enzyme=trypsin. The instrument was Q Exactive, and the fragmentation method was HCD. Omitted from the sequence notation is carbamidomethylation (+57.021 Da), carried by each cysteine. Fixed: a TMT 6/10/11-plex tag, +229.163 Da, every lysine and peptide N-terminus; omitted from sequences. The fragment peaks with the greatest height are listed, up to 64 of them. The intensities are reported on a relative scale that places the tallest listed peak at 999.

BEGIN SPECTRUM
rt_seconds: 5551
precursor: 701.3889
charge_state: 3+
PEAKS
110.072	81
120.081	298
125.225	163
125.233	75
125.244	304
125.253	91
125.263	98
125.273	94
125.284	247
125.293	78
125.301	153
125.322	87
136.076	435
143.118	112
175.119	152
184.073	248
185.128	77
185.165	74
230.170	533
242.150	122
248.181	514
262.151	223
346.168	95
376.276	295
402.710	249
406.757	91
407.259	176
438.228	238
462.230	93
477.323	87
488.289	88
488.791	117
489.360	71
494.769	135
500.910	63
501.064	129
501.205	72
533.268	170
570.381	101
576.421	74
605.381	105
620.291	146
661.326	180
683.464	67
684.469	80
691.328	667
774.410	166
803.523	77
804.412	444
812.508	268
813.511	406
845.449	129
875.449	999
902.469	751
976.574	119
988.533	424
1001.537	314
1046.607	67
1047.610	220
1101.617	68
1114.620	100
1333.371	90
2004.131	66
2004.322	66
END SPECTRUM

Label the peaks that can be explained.
175.12: y1
262.15: y2
462.23: y4
533.27: y5
661.33: y6
774.41: y7
845.45: y8
902.47: y9
1001.54: y10
1114.62: y11
620.29: b3
691.33: b4
804.41: b5
875.45: b6
988.53: b7
1101.62: b8
242.15: int GAI
230.17: tag ion

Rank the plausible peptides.
1. CTEAIALLVGAIQAAESR (near certain)

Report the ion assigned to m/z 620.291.
The peak at m/z 620.291 belongs to b3, i.e. the first 3 residues (CTE), charge 1+.

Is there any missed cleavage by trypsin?
Zero.

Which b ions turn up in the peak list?
b3, b4, b5, b6, b7 and b8.

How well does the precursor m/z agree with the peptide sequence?
Calculation gives m/z 701.3874, hence an error of +2.1 ppm.